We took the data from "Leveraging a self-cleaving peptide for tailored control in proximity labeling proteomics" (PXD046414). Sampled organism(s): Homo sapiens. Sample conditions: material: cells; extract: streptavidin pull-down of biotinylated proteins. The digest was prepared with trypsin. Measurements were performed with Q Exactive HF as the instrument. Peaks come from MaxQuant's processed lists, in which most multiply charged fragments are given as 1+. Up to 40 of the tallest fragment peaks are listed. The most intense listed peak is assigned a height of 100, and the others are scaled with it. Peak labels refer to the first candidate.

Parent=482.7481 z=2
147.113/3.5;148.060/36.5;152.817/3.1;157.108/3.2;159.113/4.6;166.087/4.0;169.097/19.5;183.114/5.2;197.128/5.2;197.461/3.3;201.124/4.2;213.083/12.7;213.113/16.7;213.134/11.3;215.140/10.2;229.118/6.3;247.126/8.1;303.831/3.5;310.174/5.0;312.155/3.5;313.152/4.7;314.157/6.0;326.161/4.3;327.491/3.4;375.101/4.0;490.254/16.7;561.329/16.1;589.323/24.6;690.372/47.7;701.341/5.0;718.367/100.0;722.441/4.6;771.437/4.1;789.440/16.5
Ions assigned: 148.060 -> y1 | 247.126 -> y2 | 490.254 -> b3 | 589.323 -> b4 | 718.367 -> b5 | 229.118 -> y2-H2O | 326.161 -> b2-NH3 | 701.341 -> b5-NH3 | 561.329 -> a4 | 690.372 -> a5
Interpretation: RWFVEVE
How sure: 0.95
PTMs: none | Formula: C46H65N11O12 | Share of listed intensity explained: 62% | Bond coverage: 4 of 6 | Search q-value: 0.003 | Neutral mass: 963.482 Da | Residues whose order the peaks leave open: R1-F3